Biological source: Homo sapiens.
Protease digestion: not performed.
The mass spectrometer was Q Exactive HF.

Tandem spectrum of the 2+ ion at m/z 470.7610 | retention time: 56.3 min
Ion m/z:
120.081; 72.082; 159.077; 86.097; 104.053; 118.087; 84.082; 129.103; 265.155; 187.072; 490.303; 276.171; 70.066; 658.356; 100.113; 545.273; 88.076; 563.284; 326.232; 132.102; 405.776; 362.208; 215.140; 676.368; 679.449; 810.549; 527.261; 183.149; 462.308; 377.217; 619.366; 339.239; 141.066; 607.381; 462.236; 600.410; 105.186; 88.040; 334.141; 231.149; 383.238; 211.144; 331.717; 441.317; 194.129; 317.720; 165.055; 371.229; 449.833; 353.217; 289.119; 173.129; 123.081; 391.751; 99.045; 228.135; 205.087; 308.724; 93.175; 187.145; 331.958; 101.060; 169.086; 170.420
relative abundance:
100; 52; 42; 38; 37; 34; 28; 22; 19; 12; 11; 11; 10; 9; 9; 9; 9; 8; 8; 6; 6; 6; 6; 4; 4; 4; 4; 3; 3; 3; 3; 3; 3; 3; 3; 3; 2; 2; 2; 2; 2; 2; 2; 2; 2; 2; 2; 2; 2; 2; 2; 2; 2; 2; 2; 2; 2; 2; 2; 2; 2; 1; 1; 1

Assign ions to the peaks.
y1 +V	118.087
y2 +F	265.155
y5 +KTL	607.381
b2 +DA	187.072
b3 +F	334.141
b4 +K	462.236
b5 +T	563.284
b6 +L	676.368
b5-18	545.273
b6-18	658.356
a1	88.040
a2	159.077
internal TL-28	187.145
internal TL	215.140
internal FK	276.171
internal TLF	362.208
internal FKT	377.217
internal FKTL	490.303
imm(V)	72.082
imm(K-17)	84.082
imm(L/I)	86.097
imm(F)	120.081

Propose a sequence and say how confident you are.
DAFKTLFV
Chance of being right: 0.99